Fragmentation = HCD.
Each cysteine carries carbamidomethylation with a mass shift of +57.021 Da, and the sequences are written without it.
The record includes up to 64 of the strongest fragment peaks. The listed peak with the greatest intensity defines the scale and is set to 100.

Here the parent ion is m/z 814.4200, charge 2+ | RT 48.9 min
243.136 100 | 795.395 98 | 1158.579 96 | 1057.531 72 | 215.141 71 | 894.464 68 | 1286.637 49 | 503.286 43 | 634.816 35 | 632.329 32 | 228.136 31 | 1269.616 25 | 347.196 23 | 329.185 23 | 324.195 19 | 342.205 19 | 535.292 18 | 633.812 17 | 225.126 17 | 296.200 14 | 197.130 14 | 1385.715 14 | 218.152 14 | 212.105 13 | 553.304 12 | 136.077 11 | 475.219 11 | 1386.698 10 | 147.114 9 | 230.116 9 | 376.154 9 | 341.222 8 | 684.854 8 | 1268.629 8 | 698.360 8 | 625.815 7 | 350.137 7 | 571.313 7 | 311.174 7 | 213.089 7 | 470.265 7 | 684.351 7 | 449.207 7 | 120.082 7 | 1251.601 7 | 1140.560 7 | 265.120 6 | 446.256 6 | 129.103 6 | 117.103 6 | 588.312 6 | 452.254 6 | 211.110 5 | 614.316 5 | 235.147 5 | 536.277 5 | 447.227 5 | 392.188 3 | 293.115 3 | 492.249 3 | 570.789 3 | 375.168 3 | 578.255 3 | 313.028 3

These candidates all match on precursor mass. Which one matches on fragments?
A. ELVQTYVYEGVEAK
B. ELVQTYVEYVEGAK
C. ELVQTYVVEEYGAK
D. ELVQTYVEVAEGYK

A, i.e. ELVQTYVYEGVEAK.

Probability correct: 0.99
Peak annotations: y1-H2O at 129.103; imm(Y) at 136.077; y1 at 147.114; int. QT-H2O at 212.105; a2 at 215.141; y2 at 218.152; b2-H2O at 225.126; int. VQ at 228.136; int. QT at 230.116; b2 at 243.136; int. TY at 265.120; int. YE at 293.115; b3-H2O at 324.195; y3-H2O at 329.185; int. LVQ at 341.222; b3 at 342.205; y3 at 347.196; int. YEG at 350.137; int. VYE at 392.188; int. VYEG at 449.207; b4-H2O at 452.254; b4 at 470.265; int. VQTY at 492.249; y5 at 503.286; b5-H2O at 553.304; y10-H2O^2 at 570.789; b5 at 571.313; y6-H2O at 614.316; y6 at 632.329; y11-H2O^2 at 634.816; y12-H2O^2 at 684.351; y12-H2O^2+i at 684.854; y7 at 795.395; y8 at 894.464; y9 at 1057.531; y10-H2O at 1140.560; y10 at 1158.579; y11-H2O at 1268.629; y11-NH3 at 1269.616; y11 at 1286.637; y12 at 1385.715